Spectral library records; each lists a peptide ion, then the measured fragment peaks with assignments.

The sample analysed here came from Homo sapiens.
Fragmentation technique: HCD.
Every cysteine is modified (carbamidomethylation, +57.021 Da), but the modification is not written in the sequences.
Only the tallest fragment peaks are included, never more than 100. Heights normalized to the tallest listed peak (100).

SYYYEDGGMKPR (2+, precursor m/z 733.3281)
119.0497 8
122.3866 1
129.1028 10
129.1118 1
136.0766 82 imm. Y
151.9946 1
160.0764 4
162.7290 1
175.1200 12 y1
178.0880 4
180.3196 1
201.0885 2
207.1119 2
223.1090 100 a2
251.1038 42 b2
254.6795 1
256.1209 2
258.1469 3
259.5450 2
265.1179 3 internal YE-CO
265.7138 2
272.1734 26 y2
293.1145 3 internal YE
299.1405 40 internal YY-CO
327.1364 13 internal YY
341.1525 3
369.1465 13
388.2963 2
396.1547 4 b3-H2O
400.2700 12 y3
414.1676 19 b3
441.2132 3
531.3090 2 y4
540.2660 3
588.3346 8 y5
594.9200 2
608.2822 5 y10++
628.3300 8 y6-NH3
645.3543 82 y6
742.3762 3 y7-H2O
743.3615 3 y7-NH3
760.3815 47 y7
861.7963 2
871.4164 12 y8-H2O
889.4281 37 y8
973.3559 3
1052.4854 49 y9
1215.5585 17 y10
1373.0646 3
Conf.: high, 99%

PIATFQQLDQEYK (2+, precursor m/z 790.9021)
101.0714 12 imm. Q
102.0554 9 imm. E
110.0718 23
111.5798 1
115.0866 2
116.0707 2
120.0812 14 imm. F
129.0662 3
129.1025 42 y1-H2O
130.0862 10 y1-NH3
136.0760 20 imm. Y
147.1129 13 y1
159.0770 2
159.0918 2
164.5185 2
169.0976 2
169.1334 2
171.0758 2
173.0920 5 internal AT
175.1192 15
178.0535 2
183.1493 100 a2
185.1286 3 internal IA
186.1232 3
197.1291 3
199.1074 4
201.0867 2
210.0251 4
211.1440 42 b2
214.1214 2
215.1384 8
216.0979 2 internal DQ-CO
221.1282 2
225.1221 2
226.1186 2
227.1029 7
230.1151 2 internal QE-CO
240.0972 6 internal QE-H2O
240.1336 3
243.1339 7
244.0929 2 internal DQ
245.1281 2
257.1237 3 internal QQ
258.1085 2 internal QE
268.1660 3
276.1331 3 internal FQ
282.1812 22 b3
302.1455 2
310.1762 14 y2
353.1787 2
356.1440 8
365.2164 8 b4-H2O
373.1332 2 internal DQE
383.2266 3 b4
404.1909 2 internal FQQ
421.2086 2 y3-H2O
439.2169 3 y3
486.2291 2
487.2207 2
488.2162 2
541.2474 2
549.2621 3 y4-H2O
550.2551 6 y4-NH3
567.2766 3 y4
574.2473 7
617.0322 1
682.3062 11 y5
683.2963 2
689.3696 2
788.3819 2
795.3858 7 y6
859.4205 4
906.4199 2 y7-NH3
923.4518 8 y7
1015.5087 2
1034.4847 3 y8-NH3
1051.5001 2 y8
1066.4790 2
1117.5088 3
1198.5648 3 y9
1288.6118 2
1299.6177 7 y10
1370.6536 9 y11
Conf.: high, 99%

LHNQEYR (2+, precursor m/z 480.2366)
110.0717 30 imm. H
120.0812 1
129.1025 6
130.0867 2
136.0758 3 imm. Y
141.1022 2
143.1177 2
144.1020 3
147.1123 5
158.0924 2 y1-NH3
166.0612 20
172.1153 8
175.1189 8 y1
178.1340 5
183.1125 3
185.1647 2
201.1235 2
204.1347 1
215.1389 2
217.1368 14
223.1553 13 a2
234.1238 21
243.1331 2
251.1505 46 b2
252.1089 6 internal HN
284.0880 1
284.1206 1
321.1552 2 y2-NH3
328.1540 1
338.1816 31 y2
365.1916 3 b3
367.1351 1
372.1528 2 internal NQE
376.4409 1
415.1834 11 y6-NH3++
423.6960 75 y6++
462.7193 9
467.2220 6 y3
471.2372 1 parent-H2O++
471.7288 2 parent-NH3++
509.2125 5 internal HNQE
523.2527 2
549.7846 2
577.2740 2 y4-H2O
578.7757 3
582.8143 2
587.7756 2
588.2774 3
595.2845 17 y4
644.3188 2
686.3396 2
687.3516 3
692.3000 14 y5-NH3
700.3180 2
706.3163 2
709.3271 100 y5
720.2928 2
746.3551 2
795.3593 6
813.3723 2
829.3640 5 y6-NH3
846.3814 2 y6
857.3483 2
Conf.: high, 99%

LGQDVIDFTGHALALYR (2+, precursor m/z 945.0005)
110.0717 4 imm. H
114.6105 3
120.0812 6 imm. F
129.0661 3
129.1026 20
130.0866 5
136.0759 23 imm. Y
142.7945 3
147.1132 5
171.1136 6 b2
173.0215 3
175.1071 4
175.1194 47 y1
183.1131 9
185.1647 5
186.0875 4 internal GQ
187.1078 9 internal DV-CO
199.1816 6
200.6139 4
201.1234 7
202.0826 4
204.1353 5
213.9951 4
215.1033 11 internal DV
225.8565 4
226.0828 4
244.0921 9 internal QD
254.1492 10
276.1335 5
284.0864 8
288.1447 5
299.1722 32 b3
301.1152 34 internal GQD
310.1792 5
321.1541 6 y2-NH3
328.1875 36 internal DVI
338.1831 50 y2
343.1599 8 internal QDV
357.2502 7
372.1913 7
385.2108 8
387.1999 30
396.1894 19 b4-H2O
400.1846 25 internal GQDV
402.2377 9
414.1982 40 b4
417.2452 10
423.2625 8
440.1798 6
451.2700 45 y3
468.2493 29
482.2671 7
485.2726 54 a5
489.2798 8
495.2592 11 b5-H2O
496.2413 7 b5-NH3
500.2823 8
513.2660 53 b5
522.3081 49 y4
581.3348 7
626.3508 29 b6
628.2940 7
635.3929 34 y5
701.7325 7
706.4238 51 y6
714.5294 6
741.3866 22 b7
815.4631 6
843.4846 37 y7
847.4354 22
848.4208 7
855.4525 10
900.5078 86 y8
1001.5510 76 y9
1148.6254 86 y10
1250.5566 7
1254.6284 8 b12
1263.6503 100 y11
1368.6731 11
1376.7424 68 y12
1439.7776 8
1552.8121 7
Conf.: high, 99%

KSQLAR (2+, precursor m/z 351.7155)
129.1018 31
158.0914 2 y1-NH3
171.1118 2
175.1184 13 y1
198.1233 3 b2-H2O
199.1068 2 b2-NH3
213.9915 3
216.0971 9 internal SQ
229.1280 3 y2-NH3
235.1468 1
239.1609 6
246.1546 5 y2
284.0073 6
295.0097 11
305.9894 10
325.1920 1
329.1807 5 internal SQL
342.2115 5 y3-NH3
342.7087 5 parent-H2O++
343.2021 11 parent-NH3++
359.2383 11 y3
469.2834 4 y4-H2O
470.2697 5 y4-NH3
487.2929 24 y4
556.3181 8 y5-H2O
557.3103 4
574.3279 100 y5
584.3139 10
585.3095 3
Conf.: high, 99%